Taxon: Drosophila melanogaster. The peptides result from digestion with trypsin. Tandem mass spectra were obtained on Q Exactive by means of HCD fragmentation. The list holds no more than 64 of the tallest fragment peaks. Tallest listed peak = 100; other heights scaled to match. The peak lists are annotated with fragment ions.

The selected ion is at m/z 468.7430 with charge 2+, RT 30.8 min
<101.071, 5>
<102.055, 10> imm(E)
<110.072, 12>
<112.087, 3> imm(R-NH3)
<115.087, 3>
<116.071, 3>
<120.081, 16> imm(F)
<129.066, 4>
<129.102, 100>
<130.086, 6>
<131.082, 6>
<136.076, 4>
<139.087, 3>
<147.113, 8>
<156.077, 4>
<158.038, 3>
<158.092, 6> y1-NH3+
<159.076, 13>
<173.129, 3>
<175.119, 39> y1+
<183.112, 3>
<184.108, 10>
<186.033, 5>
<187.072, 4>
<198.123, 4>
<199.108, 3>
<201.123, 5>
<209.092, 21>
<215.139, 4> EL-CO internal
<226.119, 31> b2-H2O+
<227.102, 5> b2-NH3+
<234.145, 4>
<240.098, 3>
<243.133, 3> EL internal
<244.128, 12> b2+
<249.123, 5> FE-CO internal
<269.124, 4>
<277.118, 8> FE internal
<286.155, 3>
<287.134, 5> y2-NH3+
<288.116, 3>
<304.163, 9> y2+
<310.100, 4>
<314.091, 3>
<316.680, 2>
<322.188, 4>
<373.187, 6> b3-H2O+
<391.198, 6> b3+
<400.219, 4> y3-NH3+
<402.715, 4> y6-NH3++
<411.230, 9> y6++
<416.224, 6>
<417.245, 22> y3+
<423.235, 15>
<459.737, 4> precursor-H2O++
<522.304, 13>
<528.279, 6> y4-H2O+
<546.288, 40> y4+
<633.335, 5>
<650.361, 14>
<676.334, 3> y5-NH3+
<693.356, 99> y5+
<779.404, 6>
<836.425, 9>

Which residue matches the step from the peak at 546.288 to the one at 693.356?
A difference of 147.068 is observed; it matches phenylalanine (F), residue mass 147.068.

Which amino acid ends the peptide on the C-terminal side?
Arginine [R].

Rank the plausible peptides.
DKFELER, confident, 98%

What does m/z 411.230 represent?
The ion y6++ accounts for m/z 411.230: the last 6 residues (KFELER), charge 2+.

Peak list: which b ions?
b2 and b3.

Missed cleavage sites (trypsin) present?
Yes; the enzyme missed 1, after K2.